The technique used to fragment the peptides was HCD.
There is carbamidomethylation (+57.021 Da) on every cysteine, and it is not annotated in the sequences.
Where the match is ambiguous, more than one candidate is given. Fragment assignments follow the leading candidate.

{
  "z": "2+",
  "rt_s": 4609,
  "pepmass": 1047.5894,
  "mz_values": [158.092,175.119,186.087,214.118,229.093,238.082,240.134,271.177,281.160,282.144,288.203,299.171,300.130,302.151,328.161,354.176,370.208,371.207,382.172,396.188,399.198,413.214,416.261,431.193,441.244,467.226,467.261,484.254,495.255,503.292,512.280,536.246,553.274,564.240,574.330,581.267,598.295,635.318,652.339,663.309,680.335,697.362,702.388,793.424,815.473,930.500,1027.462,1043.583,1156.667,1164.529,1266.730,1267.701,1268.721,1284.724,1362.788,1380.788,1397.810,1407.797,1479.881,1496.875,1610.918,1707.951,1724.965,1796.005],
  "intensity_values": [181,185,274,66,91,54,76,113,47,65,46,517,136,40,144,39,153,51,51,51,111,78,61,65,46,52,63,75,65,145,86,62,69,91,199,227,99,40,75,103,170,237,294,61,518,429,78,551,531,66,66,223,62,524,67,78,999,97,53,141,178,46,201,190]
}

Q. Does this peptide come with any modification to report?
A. No modifications to list.

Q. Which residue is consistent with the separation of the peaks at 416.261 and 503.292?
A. Gap: 87.031 | Match: serine (S) | Residue mass: 87.032

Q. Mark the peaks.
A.
175.119: y1 +R
288.203: y2 +L
416.261: y3 +Q
503.292: y4 +S
574.330: y5 +A
702.388: y6 +Q
815.473: y7 +I
930.500: y8 +D
1043.583: y9 +L
1156.667: y10 +L
1284.724: y11 +Q
1397.810: y12 +L
1496.875: y13 +V
1610.918: y14 +N
1724.965: y15 +N
1796.005: y16 +A
186.087: b2 +NA
299.171: b3 +L
370.208: b4 +A
484.254: b5 +N
598.295: b6 +N
697.362: b7 +V
1267.701: y11-NH3
1380.788: y12-NH3
1707.951: y15-NH3
281.160: b3-H2O
282.144: b3-NH3
467.226: b5-NH3
581.267: b6-NH3
680.335: b7-NH3
793.424: b8-NH3
158.092: a2
271.177: a3
214.118: int NV
229.093: int NN
300.130: int ANN
328.161: int NNV
399.198: int ANNV
413.214: int LANN
441.244: int NNVL

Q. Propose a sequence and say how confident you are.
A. NALANNVLQLLDIQASQLR [0.99]

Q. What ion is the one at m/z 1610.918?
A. The annotation at m/z 1610.918 is y14, which stands for the last 14 residues (NVLQLLDIQASQLR), charge 1+.

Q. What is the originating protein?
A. Abl interactor 1 (ABI1, Q8IZP0), residues 66 to 84.